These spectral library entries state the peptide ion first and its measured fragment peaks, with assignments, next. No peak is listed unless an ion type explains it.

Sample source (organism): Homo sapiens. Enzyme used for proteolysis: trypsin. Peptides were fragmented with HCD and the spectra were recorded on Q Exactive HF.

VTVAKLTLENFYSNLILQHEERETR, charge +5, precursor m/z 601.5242
> (276.168,27) y2
> (478.733,16) y7²⁺
> (542.283,8) y13³⁺
> (542.767,11) y8²⁺
> (543.267,14) y8²⁺+i
> (599.303,76) y9²⁺
> (655.844,93) y10²⁺
> (712.387,31) y11²⁺
> (769.408,44) y12²⁺
> (804.411,19) y13-NH3²⁺
> (812.924,100) y13²⁺
> (894.455,74) y14²⁺
> (967.985,20) y15²⁺
> (1025.016,12) y16²⁺
> (1089.522,11) y17²⁺
Chance of being right: 0.99

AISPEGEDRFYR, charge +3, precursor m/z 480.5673
> (120.081,16) immonium F
> (136.076,15) immonium Y
> (157.134,77) a2
> (175.119,20) y1
> (185.128,25) b2
> (321.181,16) y4²⁺
> (471.724,18) y7²⁺
> (536.245,22) y8²⁺
> (536.750,25) y8²⁺+i
> (584.766,32) y9²⁺
> (628.293,100) y10²⁺
Chance of being right: 0.99

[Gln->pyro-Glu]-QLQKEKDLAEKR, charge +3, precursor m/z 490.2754
> (175.119,53) y1
> (197.129,55) a2
> (252.151,31) y4²⁺
> (303.214,64) y2
> (308.693,78) y5²⁺
> (353.183,32) b3
> (427.224,71) b7²⁺
> (432.256,57) y3
> (484.273,33) p-H2O³⁺
> (484.603,92) p-NH3³⁺
> (503.292,100) y4
> (558.823,37) y9²⁺
> (610.322,20) b5
> (614.345,28) y10-NH3²⁺
> (616.380,47) y5
> (731.404,50) y6
> (853.433,21) b7
Chance of being right: 0.99